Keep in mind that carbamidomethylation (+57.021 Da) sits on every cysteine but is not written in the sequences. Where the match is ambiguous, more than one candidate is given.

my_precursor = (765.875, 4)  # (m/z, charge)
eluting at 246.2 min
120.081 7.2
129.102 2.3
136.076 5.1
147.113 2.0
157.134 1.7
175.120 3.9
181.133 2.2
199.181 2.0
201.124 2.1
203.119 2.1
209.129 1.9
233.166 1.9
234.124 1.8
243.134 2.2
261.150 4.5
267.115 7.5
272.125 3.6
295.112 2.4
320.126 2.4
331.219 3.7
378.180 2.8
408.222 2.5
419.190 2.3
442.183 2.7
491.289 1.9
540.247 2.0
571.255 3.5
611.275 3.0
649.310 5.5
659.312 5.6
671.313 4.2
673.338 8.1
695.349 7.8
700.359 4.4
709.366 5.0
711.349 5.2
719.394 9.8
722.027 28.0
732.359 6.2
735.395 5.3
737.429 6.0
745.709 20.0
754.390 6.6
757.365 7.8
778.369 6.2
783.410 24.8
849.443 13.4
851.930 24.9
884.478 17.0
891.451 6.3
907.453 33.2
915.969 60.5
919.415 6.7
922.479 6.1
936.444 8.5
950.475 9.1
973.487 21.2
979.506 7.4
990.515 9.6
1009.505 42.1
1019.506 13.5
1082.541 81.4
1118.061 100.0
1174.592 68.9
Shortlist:
  M(ox)FFDGVLAFADQHQQQAEATLHLDRR (99%)
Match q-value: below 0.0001
Order not fixed by the main ion series: M1-F2, D4-V6, F9-A10, Q15-E18, A19-D24
Identified fragments: y(1)+ 175.120; y(2)+ 331.219; y(8)++ 491.289; y(12)++ 719.394; y(13)++ 783.410; y(14)++ 851.930; y(15)++ 915.969; y(16)++ 973.487; y(18)++ 1082.541; y(18)+++ 722.027; y(19)++ 1118.061; y(19)+++ 745.709; y(20)++ 1174.592; b(2)+ 295.112; b(3)+ 442.183; y(15)-NH3++ 907.453; b(3)-CH4SO+ 378.180; a(2)+ 267.115; DGV internal 272.125; FDG internal 320.126; imm F 120.081

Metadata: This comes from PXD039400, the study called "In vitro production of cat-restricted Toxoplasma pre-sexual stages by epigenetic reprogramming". The study's record names Homo sapiens and Toxoplasma gondii RH. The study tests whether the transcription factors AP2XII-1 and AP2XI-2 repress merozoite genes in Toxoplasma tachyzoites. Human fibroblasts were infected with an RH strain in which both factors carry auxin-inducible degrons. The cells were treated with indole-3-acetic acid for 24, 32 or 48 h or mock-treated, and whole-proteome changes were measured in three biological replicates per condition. Sample conditions: strain: RH AP2XII-1 mAID / AP2XI-2 mAID; material: infected human foreskin fibroblast cells; genotype: AP2XII-1 and AP2XI-2 conditional double knockdown (auxin-inducible degron); treatment: indole-3-acetic acid (AP2 depletion); time: 48 h; medium: DMEM with 10% fetal bovine serum. The proteins were cleaved with trypsin. Run on Q Exactive HF.